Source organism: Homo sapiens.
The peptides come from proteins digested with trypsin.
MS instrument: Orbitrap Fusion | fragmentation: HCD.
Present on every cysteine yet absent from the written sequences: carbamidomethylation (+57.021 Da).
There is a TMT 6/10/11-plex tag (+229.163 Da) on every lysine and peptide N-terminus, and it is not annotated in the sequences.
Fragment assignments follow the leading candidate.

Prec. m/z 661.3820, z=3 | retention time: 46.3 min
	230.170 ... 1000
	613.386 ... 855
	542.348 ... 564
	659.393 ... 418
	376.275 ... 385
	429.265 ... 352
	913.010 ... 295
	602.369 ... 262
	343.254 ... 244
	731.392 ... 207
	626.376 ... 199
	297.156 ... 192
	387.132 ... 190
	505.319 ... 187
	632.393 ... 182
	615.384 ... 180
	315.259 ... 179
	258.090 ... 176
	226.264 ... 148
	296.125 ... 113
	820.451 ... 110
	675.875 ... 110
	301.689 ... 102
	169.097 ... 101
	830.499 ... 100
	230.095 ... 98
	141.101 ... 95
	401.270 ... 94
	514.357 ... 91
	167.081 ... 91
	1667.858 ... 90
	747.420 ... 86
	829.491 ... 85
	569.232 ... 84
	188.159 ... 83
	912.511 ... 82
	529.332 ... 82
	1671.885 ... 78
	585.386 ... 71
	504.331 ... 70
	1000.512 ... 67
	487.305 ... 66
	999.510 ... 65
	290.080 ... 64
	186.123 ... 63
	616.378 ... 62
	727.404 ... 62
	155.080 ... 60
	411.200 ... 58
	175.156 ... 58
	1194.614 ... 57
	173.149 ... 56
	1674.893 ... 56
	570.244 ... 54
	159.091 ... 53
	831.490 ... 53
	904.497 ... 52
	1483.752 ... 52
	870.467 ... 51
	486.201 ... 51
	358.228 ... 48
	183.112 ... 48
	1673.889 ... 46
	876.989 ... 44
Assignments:
159.091	Imm-W
230.170	whole tag
315.259	a1
343.254	b1
376.275	y1
487.305	y2-NH3
504.331	y2
529.332	b2
626.376	y6++
632.393	y3
675.875	b7++
727.404	y8++
731.392	b4
747.420	y4
820.451	y9++
Peptide matches:
- LWSDFKDQQK (confidence 99%)
Modifications: only the fixed ones
Elemental formula: C83[13C]12H147N18[15N]3O24
Theoretical neutral mass: 1981.1241 Da
Error: +0.0 ppm
Bond coverage: 7 of 9
From protein: Probable ATP-dependent RNA helicase DDX46 (DDX46, Q7L014)
Protein positions: 752-761
Precursor neutral mass: 1981.124 Da